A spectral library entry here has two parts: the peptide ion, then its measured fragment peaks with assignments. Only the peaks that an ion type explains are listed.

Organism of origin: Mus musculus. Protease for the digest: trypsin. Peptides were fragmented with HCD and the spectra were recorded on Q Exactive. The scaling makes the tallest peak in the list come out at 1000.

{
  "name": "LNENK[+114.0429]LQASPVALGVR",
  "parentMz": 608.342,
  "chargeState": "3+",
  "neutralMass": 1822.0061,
  "moz": [169.133, 175.118, 197.127, 200.102, 211.107, 228.133, 242.148, 331.208, 356.227, 357.180, 444.292, 471.218, 515.330, 599.317, 614.398, 696.326, 711.449, 713.353, 798.478, 826.434, 869.519, 997.573],
  "intensity": [144, 152, 119, 39, 51, 156, 97, 103, 264, 50, 123, 43, 384, 33, 213, 91, 1000, 52, 292, 38, 353, 129],
  "annotation": ["int PV-CO", "y1", "int PV", "int QA", "b2-NH3", "b2", "int LQ", "y3", "y7++", "b3", "y4", "b4", "y5", "int ENK[+114.0429]L", "y6", "b5-NH3", "y7", "b5", "y8", "b6", "y9", "y10"]
}
ID confidence: confident

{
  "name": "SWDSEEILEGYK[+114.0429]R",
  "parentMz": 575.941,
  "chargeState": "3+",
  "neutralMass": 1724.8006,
  "moz": [136.075, 159.091, 175.119, 199.071, 203.066, 215.139, 217.082, 243.134, 246.123, 259.092, 274.118, 314.097, 332.108, 346.125, 372.176, 389.144, 417.255, 440.239, 459.209, 461.152, 580.319, 587.206, 637.341, 716.246, 734.263, 748.374, 766.383, 847.347, 879.467, 992.555, 1121.595],
  "intensity": [59, 119, 177, 55, 69, 92, 99, 107, 780, 158, 388, 172, 98, 180, 64, 117, 113, 57, 50, 333, 136, 50, 1000, 134, 128, 96, 995, 52, 799, 169, 80],
  "annotation": ["imm(Y)", "imm(W)", "y1", "int SE-H2O", "int DS", "int EI-CO", "int SE", "int EI", "a2", "int EE", "b2", "int DSE-H2O", "int DSE", "int SEE", "int EEI", "b3", "y2", "y6++", "int SEEI", "int DSEE", "y3", "b5-H2O", "y4", "b6-H2O", "b6", "y5-H2O", "y5", "b7", "y6", "y7", "y8"]
}
ID confidence: confident

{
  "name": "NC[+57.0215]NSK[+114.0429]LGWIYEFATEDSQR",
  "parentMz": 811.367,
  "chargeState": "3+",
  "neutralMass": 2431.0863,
  "moz": [175.119, 275.080, 357.193, 390.209, 505.236, 634.280, 718.291, 735.324, 806.362, 953.430, 1057.455, 1074.481, 1082.476, 1245.531, 1358.634],
  "intensity": [136, 230, 103, 369, 296, 421, 76, 721, 760, 1000, 80, 226, 621, 704, 134],
  "annotation": ["y1", "b2", "int LGW", "y3", "y4", "y5", "b5", "y6", "y7", "y8", "b8-NH3", "b8", "y9", "y10", "y11"]
}
ID confidence: confident

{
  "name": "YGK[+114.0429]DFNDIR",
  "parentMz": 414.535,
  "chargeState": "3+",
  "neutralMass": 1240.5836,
  "moz": [86.097, 87.056, 120.081, 136.075, 175.119, 221.092, 288.202, 358.170, 403.229, 463.230, 500.245, 511.254, 517.272, 664.342, 762.341, 779.367],
  "intensity": [225, 233, 500, 1000, 265, 49, 804, 27, 249, 22, 63, 47, 193, 91, 51, 182],
  "annotation": ["imm(L/I)", "imm(N)", "imm(F)", "imm(Y)", "y1", "b2", "y2", "int K[+114.0429]D", "y3", "b3", "y4-NH3", "y7++", "y4", "y5", "y6-NH3", "y6"]
}
ID confidence: confident